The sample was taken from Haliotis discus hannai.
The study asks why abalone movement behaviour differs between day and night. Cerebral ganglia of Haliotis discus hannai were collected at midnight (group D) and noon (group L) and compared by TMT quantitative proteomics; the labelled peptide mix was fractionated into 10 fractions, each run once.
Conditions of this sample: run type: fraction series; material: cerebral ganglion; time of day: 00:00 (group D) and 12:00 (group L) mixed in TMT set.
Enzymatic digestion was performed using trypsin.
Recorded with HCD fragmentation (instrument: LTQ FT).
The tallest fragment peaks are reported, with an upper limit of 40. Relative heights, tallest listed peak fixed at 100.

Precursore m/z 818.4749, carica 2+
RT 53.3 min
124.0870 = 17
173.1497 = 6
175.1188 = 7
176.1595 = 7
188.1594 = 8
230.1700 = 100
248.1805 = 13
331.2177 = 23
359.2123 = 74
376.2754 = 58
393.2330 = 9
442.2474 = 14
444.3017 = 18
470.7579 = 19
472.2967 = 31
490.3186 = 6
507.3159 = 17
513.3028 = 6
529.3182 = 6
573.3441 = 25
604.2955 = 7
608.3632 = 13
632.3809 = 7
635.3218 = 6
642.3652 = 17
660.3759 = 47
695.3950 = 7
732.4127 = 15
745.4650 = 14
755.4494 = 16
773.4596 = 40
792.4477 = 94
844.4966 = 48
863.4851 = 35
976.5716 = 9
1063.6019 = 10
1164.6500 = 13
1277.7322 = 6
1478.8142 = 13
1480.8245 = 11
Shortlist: unassigned
Precursor neutral mass: 1634.935 Da